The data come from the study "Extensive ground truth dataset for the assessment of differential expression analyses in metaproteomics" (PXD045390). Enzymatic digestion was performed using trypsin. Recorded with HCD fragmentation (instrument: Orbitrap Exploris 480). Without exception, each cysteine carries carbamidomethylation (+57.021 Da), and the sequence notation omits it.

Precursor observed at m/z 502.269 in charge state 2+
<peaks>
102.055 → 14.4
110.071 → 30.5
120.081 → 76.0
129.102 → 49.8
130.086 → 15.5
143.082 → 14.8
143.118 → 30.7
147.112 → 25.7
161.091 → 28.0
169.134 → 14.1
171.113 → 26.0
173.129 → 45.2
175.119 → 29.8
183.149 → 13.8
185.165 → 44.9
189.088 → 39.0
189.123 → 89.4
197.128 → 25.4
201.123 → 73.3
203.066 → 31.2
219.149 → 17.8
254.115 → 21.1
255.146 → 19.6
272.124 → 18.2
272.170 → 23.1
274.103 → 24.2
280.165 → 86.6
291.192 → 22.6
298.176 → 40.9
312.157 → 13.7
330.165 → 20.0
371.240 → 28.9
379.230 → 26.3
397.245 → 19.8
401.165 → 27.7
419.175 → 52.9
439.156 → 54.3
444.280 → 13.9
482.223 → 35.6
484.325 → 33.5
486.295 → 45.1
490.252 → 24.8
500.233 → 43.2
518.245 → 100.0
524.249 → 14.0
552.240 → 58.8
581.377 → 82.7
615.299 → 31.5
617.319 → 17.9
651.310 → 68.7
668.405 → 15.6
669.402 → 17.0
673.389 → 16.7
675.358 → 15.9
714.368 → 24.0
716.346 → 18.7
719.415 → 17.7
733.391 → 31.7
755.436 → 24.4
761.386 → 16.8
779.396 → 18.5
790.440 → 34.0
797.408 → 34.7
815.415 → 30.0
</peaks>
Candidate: TSTEVPVTVA
Estimated confidence: 99%
Mods: none; Elemental formula: C43H74N10O17; Calculated monoisotopic mass: 1002.5233 Da; Explained intensity: 38%; Measured neutral mass: 1002.523 Da; Order not fixed by the main ion series: T1-S2, T3-E4, V9-A10
Explained peaks:
| m/z | ion |
|---|---|
| 189.123 | y2 +VA |
| 486.295 | y5 +PVT |
| 189.088 | b2 +TS |
| 419.175 | b4 +TE |
| 518.245 | b5 +V |
| 615.299 | b6 +P |
| 714.368 | b7 +V |
| 815.415 | b8 +T |
| 171.113 | y2-H2O |
| 272.124 | b3-H2O |
| 401.165 | b4-H2O |
| 500.233 | b5-H2O |
| 797.408 | b8-H2O |
| 161.091 | a2 |
| 490.252 | a5 |
| 280.165 | int PVT-H2O |
| 298.176 | int PVT |
| 312.157 | int TEV-H2O |
| 330.165 | int TEV |
| 397.245 | int VPVT |
| 102.055 | imm(E) |